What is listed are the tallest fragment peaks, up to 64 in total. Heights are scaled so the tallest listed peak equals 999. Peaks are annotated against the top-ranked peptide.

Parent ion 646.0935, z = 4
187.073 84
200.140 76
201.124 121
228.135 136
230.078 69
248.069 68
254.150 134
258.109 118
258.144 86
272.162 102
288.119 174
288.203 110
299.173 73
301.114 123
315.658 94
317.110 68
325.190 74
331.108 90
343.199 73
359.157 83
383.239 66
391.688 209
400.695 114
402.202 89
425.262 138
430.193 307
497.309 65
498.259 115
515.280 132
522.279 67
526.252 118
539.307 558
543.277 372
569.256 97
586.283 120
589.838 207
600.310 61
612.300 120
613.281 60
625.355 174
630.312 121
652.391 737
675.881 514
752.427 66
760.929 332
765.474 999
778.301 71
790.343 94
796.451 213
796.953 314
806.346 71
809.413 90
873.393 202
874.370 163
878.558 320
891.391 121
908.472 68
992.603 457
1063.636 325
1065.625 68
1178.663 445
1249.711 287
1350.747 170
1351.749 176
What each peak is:
* 288.203 = y2 +LR
* 425.262 = y3 +H
* 539.307 = y4 +N
* 652.391 = y5 +I
* 765.474 = y6 +L
* 383.239 = y6²⁺
* 878.558 = y7 +I
* 992.603 = y8 +N
* 1063.636 = y9 +A
* 1178.663 = y10 +D
* 589.838 = y10²⁺
* 1249.711 = y11 +A
* 625.355 = y11²⁺
* 1350.747 = y12 +T
* 675.881 = y12²⁺
* 760.929 = y14²⁺ +GI
* 796.451 = y15²⁺ +A
* 201.124 = b2 +LS
* 430.193 = b4 +DN
* 543.277 = b5 +I
* 630.312 = b6 +S
* 790.343 = b7 +C[Carbamidomethyl]
* 891.391 = b8 +T
* 522.279 = y4-NH3
* 752.427 = y14-NH3²⁺
* 526.252 = b5-NH3
* 612.300 = b6-H2O
* 613.281 = b6-NH3
* 874.370 = b8-NH3
* 402.202 = a4
* 515.280 = a5
* 187.073 = internal AD
* 200.140 = internal NI-CO
* 228.135 = internal NI
* 230.078 = internal DN
* 248.069 = internal SC[Carbamidomethyl]
* 254.150 = internal TVA-H2O
* 258.109 = internal ADA
* 272.162 = internal TVA
* 288.119 = internal TAD
* 299.173 = internal ANI
* 301.114 = internal DAN
* 317.110 = internal SDN
* 343.199 = internal AGIT
* 359.157 = internal TADA
* 796.953 = y15²⁺+i
* 1351.749 = y12+i
Proposed peptides:
- LSDNISC[Carbamidomethyl]TVAGITADANILINHLR (firm, 99%)
Formula: C109H185N33O37S; Precursor error: +4.6 ppm; Intensity explained: 85%; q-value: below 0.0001

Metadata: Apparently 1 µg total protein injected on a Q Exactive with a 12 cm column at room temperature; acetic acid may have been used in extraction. The digestion used trypsin. How were the ions fragmented? By HCD.